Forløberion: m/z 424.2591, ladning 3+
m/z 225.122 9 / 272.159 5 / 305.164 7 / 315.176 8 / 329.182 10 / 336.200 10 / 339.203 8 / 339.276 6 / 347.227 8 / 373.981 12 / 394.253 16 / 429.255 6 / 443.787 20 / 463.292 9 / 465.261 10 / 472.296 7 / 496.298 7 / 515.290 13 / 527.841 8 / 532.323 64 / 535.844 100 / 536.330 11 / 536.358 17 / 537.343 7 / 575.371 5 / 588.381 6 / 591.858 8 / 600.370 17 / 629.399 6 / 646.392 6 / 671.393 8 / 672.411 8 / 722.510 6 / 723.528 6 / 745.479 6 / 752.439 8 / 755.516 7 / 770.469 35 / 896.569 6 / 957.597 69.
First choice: AELAVVRPLFR (confidence 99%)
Modifications: none; Chemical formula: C59H99N17O14; Monoisotopic mass: 1269.7557 Da; Intensity explained: 63%; Backbone bonds with an ion: 6 of 10; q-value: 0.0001; From protein: NTE family protein (SAMN05444388_10988, A0A1M5S1J3); Protein positions: 616-626; Species: Flavobacterium johnsoniae; Order not shown by the fragments: V6-R7, P8-R11
Ion assignments:
m/z 225.122 9 [n/a] / 272.159 5 [n/a] / 305.164 7 [y2-17] / 315.176 8 [n/a] / 329.182 10 [n/a] / 336.200 10 [y5-17^2+] / 339.203 8 [n/a] / 339.276 6 [n/a] / 347.227 8 [n/a] / 373.981 12 [n/a] / 394.253 16 [y6^2+] / 429.255 6 [n/a] / 443.787 20 [y7^2+] / 463.292 9 [n/a] / 465.261 10 [n/a] / 472.296 7 [n/a] / 496.298 7 [n/a] / 515.290 13 [y4-17] / 527.841 8 [n/a] / 532.323 64 [y4] / 535.844 100 [y9^2+] / 536.330 11 [n/a] / 536.358 17 [n/a] / 537.343 7 [n/a] / 575.371 5 [n/a] / 588.381 6 [n/a] / 591.858 8 [y10-17^2+] / 600.370 17 [y10^2+] / 629.399 6 [n/a] / 646.392 6 [n/a] / 671.393 8 [y5-17] / 672.411 8 [n/a] / 722.510 6 [n/a] / 723.528 6 [n/a] / 745.479 6 [n/a] / 752.439 8 [n/a] / 755.516 7 [n/a] / 770.469 35 [y6-17] / 896.569 6 [n/a] / 957.597 69 [y8].

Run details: The sample was taken from Flavobacterium johnsoniae. Recorded for this sample: medium: CYE medium. The proteins were cleaved with trypsin. Data acquired on timsTOF Pro.